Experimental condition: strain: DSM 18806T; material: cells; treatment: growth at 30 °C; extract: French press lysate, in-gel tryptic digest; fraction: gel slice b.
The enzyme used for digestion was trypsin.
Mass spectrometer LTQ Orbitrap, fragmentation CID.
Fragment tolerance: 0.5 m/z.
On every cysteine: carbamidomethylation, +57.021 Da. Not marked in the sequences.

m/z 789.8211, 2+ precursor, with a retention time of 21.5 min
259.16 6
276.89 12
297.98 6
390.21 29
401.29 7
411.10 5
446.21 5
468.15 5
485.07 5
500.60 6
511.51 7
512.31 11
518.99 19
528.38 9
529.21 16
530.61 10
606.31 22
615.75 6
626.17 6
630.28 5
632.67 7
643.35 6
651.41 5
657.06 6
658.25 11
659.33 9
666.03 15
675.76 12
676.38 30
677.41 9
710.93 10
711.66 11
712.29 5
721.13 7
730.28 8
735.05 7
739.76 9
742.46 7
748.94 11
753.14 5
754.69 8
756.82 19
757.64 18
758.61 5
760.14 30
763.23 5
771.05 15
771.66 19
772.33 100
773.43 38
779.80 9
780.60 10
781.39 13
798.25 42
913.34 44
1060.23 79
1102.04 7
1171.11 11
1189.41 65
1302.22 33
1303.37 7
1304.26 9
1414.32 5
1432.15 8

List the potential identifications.
M[Oxidation]ELEFDSSM[Oxidation]SDGAK (99%)

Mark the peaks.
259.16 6 b2-H2O
276.89 12 b2
297.98 6 unknown
390.21 29 y4 or b3
401.29 7 unknown
411.10 5 unknown
446.21 5 unknown
468.15 5 unknown
485.07 5 unknown
500.60 6 unknown
511.51 7 unknown
512.31 11 unknown
518.99 19 b4
528.38 9 unknown
529.21 16 unknown
530.61 10 y10(2+)
606.31 22 y6-H2O
615.75 6 unknown
626.17 6 unknown
630.28 5 unknown
632.67 7 unknown
643.35 6 unknown
651.41 5 unknown
657.06 6 unknown
658.25 11 unknown
659.33 9 unknown
666.03 15 b5
675.76 12 unknown
676.38 30 unknown
677.41 9 unknown
710.93 10 unknown
711.66 11 unknown
712.29 5 unknown
721.13 7 unknown
730.28 8 unknown
735.05 7 unknown
739.76 9 unknown
742.46 7 unknown
748.94 11 unknown
753.14 5 a6
754.69 8 unknown
756.82 19 unknown
757.64 18 unknown
758.61 5 unknown
760.14 30 unknown
763.23 5 b6-H2O
771.05 15 unknown
771.66 19 unknown
772.33 100 unknown
773.43 38 unknown
779.80 9 unknown
780.60 10 precursor-H2O(2+)
781.39 13 unknown
798.25 42 y8
913.34 44 y9
1060.23 79 y10
1102.04 7 unknown
1171.11 11 unknown
1189.41 65 y11
1302.22 33 y12
1303.37 7 y12 M+1
1304.26 9 b11
1414.32 5 unknown
1432.15 8 unknown

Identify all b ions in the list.
b2, b4, b5 and b11.